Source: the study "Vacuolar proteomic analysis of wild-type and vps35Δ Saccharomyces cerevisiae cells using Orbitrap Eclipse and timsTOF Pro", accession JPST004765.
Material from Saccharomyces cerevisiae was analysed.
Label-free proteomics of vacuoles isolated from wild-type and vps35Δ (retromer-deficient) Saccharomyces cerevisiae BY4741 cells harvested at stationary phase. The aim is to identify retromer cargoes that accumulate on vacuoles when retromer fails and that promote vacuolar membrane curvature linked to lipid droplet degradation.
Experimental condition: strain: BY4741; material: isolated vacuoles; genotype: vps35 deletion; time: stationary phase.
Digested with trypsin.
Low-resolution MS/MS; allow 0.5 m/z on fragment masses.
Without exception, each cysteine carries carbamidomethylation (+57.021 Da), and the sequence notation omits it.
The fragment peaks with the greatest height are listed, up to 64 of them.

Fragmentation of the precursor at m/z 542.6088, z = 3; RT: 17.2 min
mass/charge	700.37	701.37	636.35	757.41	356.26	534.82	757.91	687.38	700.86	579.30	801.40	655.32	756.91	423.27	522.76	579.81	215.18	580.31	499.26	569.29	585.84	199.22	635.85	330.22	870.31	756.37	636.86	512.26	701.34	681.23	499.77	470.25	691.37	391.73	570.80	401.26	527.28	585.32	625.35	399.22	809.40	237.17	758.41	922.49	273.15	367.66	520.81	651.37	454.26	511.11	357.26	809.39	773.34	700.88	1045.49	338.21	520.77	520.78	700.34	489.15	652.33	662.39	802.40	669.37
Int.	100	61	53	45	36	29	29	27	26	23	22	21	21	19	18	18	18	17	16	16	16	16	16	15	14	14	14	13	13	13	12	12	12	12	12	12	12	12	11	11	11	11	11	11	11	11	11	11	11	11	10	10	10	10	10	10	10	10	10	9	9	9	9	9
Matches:
1) ILEILNECHDELK | 0.90
Elemental formula: C70H116N18O24S; Theoretical neutral mass: 1624.8131 Da; Precursor mass error: -5.2 ppm; Backbone bonds with an ion: 6 of 12; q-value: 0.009; Protein match: Mediator of RNA polymerase II transcription subunit 4 (MED4, Q12343); Taxon: Saccharomyces cerevisiae
Annotation:
- 801.40: y(6)
- 401.26: y(6)++
- 522.76: y(8)++
- 579.30: y(9)++
- 635.85: y(10)++
- 700.37: y(11)++
- 756.91: y(12)++
- 356.26: b(3)
- 338.21: b(3)-H2O
- 199.22: a(2)
- 357.26: b(3) isotope
- 802.40: y(6) isotope